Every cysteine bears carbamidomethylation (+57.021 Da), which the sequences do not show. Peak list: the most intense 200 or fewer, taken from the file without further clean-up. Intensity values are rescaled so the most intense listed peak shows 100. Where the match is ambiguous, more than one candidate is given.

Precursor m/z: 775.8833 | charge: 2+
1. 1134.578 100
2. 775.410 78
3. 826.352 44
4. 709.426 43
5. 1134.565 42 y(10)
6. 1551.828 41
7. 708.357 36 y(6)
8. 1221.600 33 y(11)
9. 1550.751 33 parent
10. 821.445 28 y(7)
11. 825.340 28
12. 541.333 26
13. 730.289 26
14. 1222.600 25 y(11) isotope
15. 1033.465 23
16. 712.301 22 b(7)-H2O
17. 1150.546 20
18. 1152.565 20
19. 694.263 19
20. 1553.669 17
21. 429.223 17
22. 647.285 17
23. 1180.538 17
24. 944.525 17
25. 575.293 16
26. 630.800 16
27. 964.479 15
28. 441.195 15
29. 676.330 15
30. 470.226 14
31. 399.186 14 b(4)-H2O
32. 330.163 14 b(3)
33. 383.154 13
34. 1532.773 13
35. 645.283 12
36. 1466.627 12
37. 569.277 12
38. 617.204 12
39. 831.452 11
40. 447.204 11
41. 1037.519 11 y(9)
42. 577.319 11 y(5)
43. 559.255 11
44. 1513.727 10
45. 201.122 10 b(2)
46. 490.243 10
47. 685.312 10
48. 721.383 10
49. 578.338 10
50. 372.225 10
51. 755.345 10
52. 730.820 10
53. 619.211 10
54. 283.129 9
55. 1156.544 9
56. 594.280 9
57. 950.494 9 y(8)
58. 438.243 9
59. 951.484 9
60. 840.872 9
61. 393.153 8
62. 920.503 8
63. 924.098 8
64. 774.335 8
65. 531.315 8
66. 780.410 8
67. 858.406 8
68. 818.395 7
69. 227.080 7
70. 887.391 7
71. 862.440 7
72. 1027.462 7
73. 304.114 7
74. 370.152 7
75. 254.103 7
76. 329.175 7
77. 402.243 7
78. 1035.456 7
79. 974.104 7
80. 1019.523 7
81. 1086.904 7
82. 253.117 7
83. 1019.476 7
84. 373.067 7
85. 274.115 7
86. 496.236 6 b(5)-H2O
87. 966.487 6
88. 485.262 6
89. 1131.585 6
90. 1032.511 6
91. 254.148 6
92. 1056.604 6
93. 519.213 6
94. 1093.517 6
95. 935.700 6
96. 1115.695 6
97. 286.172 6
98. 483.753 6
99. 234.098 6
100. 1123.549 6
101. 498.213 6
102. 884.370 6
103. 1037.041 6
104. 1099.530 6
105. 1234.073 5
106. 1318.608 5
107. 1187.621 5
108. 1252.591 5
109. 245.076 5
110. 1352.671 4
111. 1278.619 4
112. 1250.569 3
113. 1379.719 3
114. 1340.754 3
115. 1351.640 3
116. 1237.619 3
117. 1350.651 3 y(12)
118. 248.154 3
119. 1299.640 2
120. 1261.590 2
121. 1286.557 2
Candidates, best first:
1) ISESPSEIMESLTK - very high
Calculated mass: 1549.7545 Da; Precursor error: -1.6 ppm; Bond coverage: 8 of 13; Source protein: E3 ubiquitin-protein ligase HUWE1 (HUWE1, Q7Z6Z7); Protein positions: 232-245; Measured neutral mass: 1549.752 Da; Stretches of unproven order: I1-S2, E10-K14

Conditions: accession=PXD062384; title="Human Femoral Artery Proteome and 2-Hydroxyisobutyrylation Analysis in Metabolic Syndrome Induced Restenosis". Sample species: Homo sapiens. Cleavage enzyme: trypsin. Analysis was carried out on timsTOF Pro. These are deconvoluted peaks, so an ion of higher charge, the precursor included, can appear at its 1+ m/z.